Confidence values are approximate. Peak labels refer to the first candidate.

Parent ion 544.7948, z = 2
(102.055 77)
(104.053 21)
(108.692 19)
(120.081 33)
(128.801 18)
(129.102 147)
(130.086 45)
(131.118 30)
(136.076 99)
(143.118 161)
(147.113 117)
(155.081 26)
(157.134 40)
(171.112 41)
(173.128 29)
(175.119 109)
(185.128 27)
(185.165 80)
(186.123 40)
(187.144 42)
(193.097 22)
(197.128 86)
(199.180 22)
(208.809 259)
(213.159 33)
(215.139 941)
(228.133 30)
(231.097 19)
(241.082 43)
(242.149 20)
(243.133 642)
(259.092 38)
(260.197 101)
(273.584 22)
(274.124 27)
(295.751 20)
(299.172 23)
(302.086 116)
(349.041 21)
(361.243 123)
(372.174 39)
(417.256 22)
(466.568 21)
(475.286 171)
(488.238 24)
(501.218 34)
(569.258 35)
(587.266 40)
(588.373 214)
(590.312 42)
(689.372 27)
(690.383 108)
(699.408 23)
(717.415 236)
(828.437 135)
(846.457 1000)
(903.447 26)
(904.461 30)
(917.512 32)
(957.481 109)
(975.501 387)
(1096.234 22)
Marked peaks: y7 = 846.457, a2 = 215.139, b2 = 243.133, y8 = 975.501, y6 = 717.415, y5 = 588.373, y4 = 475.286, y1-H2O = 129.102, y7-H2O = 828.437, y3 = 361.243, y1 = 147.113, y8-H2O = 957.481, y2 = 260.197, imm(E) = 102.055, y1-NH3 = 130.086, EE-H2O internal = 241.082, b3 = 372.174, EE internal = 259.092, b4 = 501.218, LN internal = 228.133, y6-H2O = 699.408, EE-CO internal = 231.097
Call: LEEELNTLK
ID confidence: 99%
Competing matches: none close
Elemental formula: C47H81N11O18; Monoisotopic mass: 1087.5761 Da; Precursor error: -1.0 ppm; Bonds covered: 8 of 8; Protein match: Transcription elongation factor GreA (greA, A0A3S6QNM6); Protein positions: 17-25; Protein's organism: Liquorilactobacillus hordei; Precursor neutral mass: 1087.575 Da; Order taken from the database: none

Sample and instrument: Sample conditions: organism: Liquorilactobacillus hordei; strain: TMW 1.1822; material: whole culture cells; treatment: none (single culture); time: 10 hour; medium: water kefir medium. Digestion: trypsin. MS instrument: Q Exactive HF | fragmentation: HCD.